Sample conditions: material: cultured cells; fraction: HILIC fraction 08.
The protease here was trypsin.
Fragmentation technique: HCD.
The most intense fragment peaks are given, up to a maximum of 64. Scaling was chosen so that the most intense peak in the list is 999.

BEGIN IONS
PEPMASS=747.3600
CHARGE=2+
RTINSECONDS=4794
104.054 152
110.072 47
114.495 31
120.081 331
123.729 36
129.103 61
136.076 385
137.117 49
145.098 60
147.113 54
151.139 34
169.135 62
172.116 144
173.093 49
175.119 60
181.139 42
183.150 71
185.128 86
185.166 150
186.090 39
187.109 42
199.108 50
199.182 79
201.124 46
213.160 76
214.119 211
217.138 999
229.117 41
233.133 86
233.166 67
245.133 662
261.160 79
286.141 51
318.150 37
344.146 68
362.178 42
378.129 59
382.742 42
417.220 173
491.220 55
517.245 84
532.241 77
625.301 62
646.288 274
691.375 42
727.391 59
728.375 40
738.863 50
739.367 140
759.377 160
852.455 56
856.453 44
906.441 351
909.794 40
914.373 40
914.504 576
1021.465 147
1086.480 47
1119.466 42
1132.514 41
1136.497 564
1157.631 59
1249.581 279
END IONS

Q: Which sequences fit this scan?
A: MLLN(deam)DFLNDQNR, probability 99%

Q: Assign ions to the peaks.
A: 217.138 a2+ | 245.133 b2+ | 1136.497 y9+ | 906.441 y7+ | 120.081 imm. F | 1249.581 y10+ | 646.288 y5+ | 417.220 y3+ | 759.377 y6+ | 104.054 imm. M | 1021.465 y8+ | 261.160 FL internal | 532.241 y4+ | 344.146 LN(deam)D internal | 233.166 FL-CO internal | 625.301 y10++ | 175.119 y1+ | 378.129 N(deam)DF internal | 201.124 LN(deam)-CO internal | 1119.466 y9-NH3+ | 229.117 LN(deam) internal